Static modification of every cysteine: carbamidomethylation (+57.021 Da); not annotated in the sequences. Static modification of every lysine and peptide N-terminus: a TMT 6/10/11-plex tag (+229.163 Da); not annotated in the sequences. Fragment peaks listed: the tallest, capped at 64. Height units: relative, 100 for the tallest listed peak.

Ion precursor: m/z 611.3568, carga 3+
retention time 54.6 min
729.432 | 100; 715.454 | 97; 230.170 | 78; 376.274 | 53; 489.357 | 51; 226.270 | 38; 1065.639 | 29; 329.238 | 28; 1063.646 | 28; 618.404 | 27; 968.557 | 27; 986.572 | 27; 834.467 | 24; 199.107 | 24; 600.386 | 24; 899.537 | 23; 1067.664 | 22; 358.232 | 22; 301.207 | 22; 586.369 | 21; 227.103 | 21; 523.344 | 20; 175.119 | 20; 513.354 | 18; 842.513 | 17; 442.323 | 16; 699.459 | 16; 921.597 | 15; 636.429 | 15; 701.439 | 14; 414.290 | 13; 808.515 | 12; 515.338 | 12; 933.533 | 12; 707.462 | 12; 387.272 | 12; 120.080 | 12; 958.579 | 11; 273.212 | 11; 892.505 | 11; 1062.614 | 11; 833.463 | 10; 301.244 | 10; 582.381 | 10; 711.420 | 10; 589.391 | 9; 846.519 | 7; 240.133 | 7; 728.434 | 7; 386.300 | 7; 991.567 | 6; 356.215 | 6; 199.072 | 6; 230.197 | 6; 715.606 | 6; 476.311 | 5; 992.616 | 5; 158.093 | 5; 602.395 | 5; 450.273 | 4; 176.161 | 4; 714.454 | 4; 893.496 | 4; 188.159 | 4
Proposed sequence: VIASELGSMPELK
Match probability: 99%
PTMs: only the fixed ones; Elemental formula: C76[13C]8H144N16[15N]2O24S; Monoisotopic mass: 1831.0531 Da; Mass error: -2.5 ppm; Matched intensity: 59%; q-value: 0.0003; Source protein: Leucine--tRNA ligase, cytoplasmic (LARS1, Q9P2J5); Protein positions: 971-983; Taxon: Homo sapiens; Precursor neutral mass: 1831.049 Da
Peak assignments: 199.107 internal PE-CO, 227.103 internal PE, 230.170 cleaved tag, 301.244 a1, 329.238 b1, 358.232 y4²⁺, 376.274 y1, 442.323 b2, 489.357 y2, 513.354 b3, 582.381 b4-H2O, 600.386 b4, 618.404 y3, 701.439 a5, 711.420 b5-H2O, 715.454 y4, 729.432 b5, 842.513 b6, 899.537 b7, 933.533 y6, 958.579 a8, 968.557 b8-H2O, 986.572 b8

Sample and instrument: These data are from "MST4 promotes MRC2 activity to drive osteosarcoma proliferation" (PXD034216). The sample analysed here came from Homo sapiens. Sample details: strain: SaOS-2; material: osteosarcoma cells; tmt mix: MST4 overexpression and empty vector control, three replicates each. Digestion of the proteins employed trypsin. The mass spectrometer used was Orbitrap Fusion, with HCD as the fragmentation method.